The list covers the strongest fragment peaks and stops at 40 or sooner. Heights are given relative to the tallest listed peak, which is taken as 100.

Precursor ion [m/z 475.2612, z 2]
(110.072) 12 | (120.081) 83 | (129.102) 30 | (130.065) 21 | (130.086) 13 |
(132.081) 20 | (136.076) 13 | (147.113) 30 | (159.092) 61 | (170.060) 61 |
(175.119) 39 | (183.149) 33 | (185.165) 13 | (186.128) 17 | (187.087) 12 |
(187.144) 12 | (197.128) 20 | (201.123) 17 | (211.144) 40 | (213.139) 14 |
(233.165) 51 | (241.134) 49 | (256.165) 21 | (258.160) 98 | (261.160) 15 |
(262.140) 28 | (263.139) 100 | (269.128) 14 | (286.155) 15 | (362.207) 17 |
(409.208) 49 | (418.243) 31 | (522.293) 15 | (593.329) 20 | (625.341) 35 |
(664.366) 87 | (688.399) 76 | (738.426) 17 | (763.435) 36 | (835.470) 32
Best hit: WVAAIFDK
Confidence: very strong
PTMs: none
Theoretical neutral mass: 948.5069 Da
Error: +1.0 ppm
Matched intensity: 43%
Bond coverage: 7 of 7
Fragment assignments: 120.08: Imm-F, 129.10: y1-H2O, 130.09: y1-NH3, 147.11: y1, 159.09: Imm-W, 256.17: int(AAI), 258.16: a2, 262.14: y2, 286.16: b2, 409.21: y3, 522.29: y4, 593.33: y5, 664.37: y6, 763.44: y7

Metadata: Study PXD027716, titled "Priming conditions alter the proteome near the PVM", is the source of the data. Species of origin: Mus musculus. Sample details: strain: T. gondii ME49 expressing GFP and luciferase; material: bone marrow-derived dendritic cells; treatment: Toxoplasma gondii infection; time: 2 h post-infection. Digested with trypsin. The instrument was Q Exactive HF, and the fragmentation method was HCD.